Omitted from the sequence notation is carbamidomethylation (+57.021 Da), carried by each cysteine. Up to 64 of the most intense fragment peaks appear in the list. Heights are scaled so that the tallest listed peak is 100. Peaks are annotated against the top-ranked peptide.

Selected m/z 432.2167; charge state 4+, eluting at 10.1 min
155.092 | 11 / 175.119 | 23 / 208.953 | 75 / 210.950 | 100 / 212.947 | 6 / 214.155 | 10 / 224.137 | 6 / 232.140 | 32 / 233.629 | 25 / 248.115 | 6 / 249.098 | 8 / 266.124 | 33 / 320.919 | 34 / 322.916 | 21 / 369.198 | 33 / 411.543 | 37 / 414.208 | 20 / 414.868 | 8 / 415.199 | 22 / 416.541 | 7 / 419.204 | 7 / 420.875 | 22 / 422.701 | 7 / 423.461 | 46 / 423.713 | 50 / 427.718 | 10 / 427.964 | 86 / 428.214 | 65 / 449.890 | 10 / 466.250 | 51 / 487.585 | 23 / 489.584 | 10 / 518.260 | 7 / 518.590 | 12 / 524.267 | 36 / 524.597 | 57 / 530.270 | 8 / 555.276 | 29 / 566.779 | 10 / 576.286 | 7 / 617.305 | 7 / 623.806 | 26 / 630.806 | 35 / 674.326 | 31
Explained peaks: 427.96 p-NH3++++, 428.21 p-NH3++++ 13C, 466.25 y4, 630.81 b10++, 369.20 y3, 266.12 b2, 232.14 y2, 674.33 y11++, 555.28 y9++, 623.81 y10++, 233.63 y4++, 175.12 y1, 487.59 y12+++, 420.88 b10+++, 449.89 y11+++, 427.72 p-H2O++++, 566.78 b9++, 530.27 y13+++, 249.10 b2-NH3, 248.12 b2-H2O
Suggested sequence: HQITHTREEQPHGR, almost certain
PTMs: none
Theoretical neutral mass: 1724.8455 Da
Share of listed intensity explained: 49%
Backbone bonds with an ion: 10 of 13
Precursor neutral mass: 1724.838 Da

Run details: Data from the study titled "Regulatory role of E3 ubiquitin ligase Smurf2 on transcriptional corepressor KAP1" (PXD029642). The sample originates from Homo sapiens. Sample details: strain: HEK293T; material: cells; genotype: FLAG-KAP1 overexpression. Peptides were generated by digestion with trypsin. Note that the data were acquired on Q Exactive with HCD fragmentation.